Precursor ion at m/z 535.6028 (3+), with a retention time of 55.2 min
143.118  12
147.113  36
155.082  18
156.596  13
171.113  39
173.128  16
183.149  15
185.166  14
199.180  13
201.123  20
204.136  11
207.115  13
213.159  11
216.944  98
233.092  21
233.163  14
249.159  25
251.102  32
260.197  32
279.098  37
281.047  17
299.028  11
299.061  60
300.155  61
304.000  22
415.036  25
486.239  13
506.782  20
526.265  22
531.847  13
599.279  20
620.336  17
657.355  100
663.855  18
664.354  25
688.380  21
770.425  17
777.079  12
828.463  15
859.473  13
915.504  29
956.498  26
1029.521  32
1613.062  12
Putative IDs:
1. YDSPINSASHVLSSK - 90%
Modified residues: none
Chemical formula: C69H109N19O25
Mass error: +1.5 ppm
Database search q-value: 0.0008
Taxon: Bos taurus
Neutral mass: 1603.787 Da
What each peak is:
143.118  12 <unknown>
147.113  36 <y1>
155.082  18 <unknown>
156.596  13 <unknown>
171.113  39 <unknown>
173.128  16 <unknown>
183.149  15 <unknown>
185.166  14 <unknown>
199.180  13 <unknown>
201.123  20 <unknown>
204.136  11 <unknown>
207.115  13 <unknown>
213.159  11 <unknown>
216.944  98 <unknown>
233.092  21 <unknown>
233.163  14 <unknown>
249.159  25 <unknown>
251.102  32 <a2>
260.197  32 <unknown>
279.098  37 <b2>
281.047  17 <unknown>
299.028  11 <unknown>
299.061  60 <unknown>
300.155  61 <unknown>
304.000  22 <unknown>
415.036  25 <unknown>
486.239  13 <unknown>
506.782  20 <unknown>
526.265  22 <unknown>
531.847  13 <unknown>
599.279  20 <unknown>
620.336  17 <y12^2>
657.355  100 <unknown>
663.855  18 <y13^2>
664.354  25 <y13^2 iso1>
688.380  21 <unknown>
770.425  17 <unknown>
777.079  12 <unknown>
828.463  15 <y8>
859.473  13 <unknown>
915.504  29 <y9>
956.498  26 <unknown>
1029.521  32 <y10>
1613.062  12 <unknown>

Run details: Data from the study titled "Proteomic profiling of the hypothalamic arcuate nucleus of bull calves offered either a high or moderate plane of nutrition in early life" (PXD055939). Taxonomy: Bos taurus. Sample conditions: material: hypothalamic arcuate nucleus. The peptides result from digestion with trypsin. Note that the data were acquired on Q Exactive HF with HCD fragmentation.